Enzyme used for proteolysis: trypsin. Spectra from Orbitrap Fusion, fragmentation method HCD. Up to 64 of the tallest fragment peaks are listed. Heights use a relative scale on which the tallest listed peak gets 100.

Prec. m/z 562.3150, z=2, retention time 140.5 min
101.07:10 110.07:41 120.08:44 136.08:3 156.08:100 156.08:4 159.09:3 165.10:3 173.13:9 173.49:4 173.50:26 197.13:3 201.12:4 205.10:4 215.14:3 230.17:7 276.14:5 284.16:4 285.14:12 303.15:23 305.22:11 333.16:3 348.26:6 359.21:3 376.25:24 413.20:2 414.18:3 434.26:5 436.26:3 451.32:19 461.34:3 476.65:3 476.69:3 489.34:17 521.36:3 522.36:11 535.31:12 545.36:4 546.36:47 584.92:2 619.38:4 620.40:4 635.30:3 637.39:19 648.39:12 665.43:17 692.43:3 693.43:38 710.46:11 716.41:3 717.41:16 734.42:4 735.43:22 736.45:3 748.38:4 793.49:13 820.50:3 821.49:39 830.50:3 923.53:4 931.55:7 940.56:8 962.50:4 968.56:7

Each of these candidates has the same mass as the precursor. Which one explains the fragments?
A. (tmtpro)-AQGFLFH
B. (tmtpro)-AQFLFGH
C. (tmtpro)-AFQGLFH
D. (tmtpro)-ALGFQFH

Answer: D, (tmtpro)-ALGFQFH. Matched b and y ion counts: 6 for A, 4 for B, 6 for C and 10 for D.

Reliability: 0.98
Explained peaks:
  156.08 y1
  546.36 b3
  120.08 immonium F
  110.07 immonium H
  821.49 b5
  693.43 b4
  376.25 b1
  303.15 y2
  489.34 b2
  665.43 a4
  793.49 a5
  285.14 y2-H2O
  305.22 cleaved tag
  101.07 immonium Q
  940.56 a6
  968.56 b6
  348.26 a1
  276.14 internal-FQ
  205.10 internal-GF
  748.38 y6
  414.18 y3-NH3
  333.16 internal-GFQ
  635.30 y5
  461.34 a2
  413.20 y3-H2O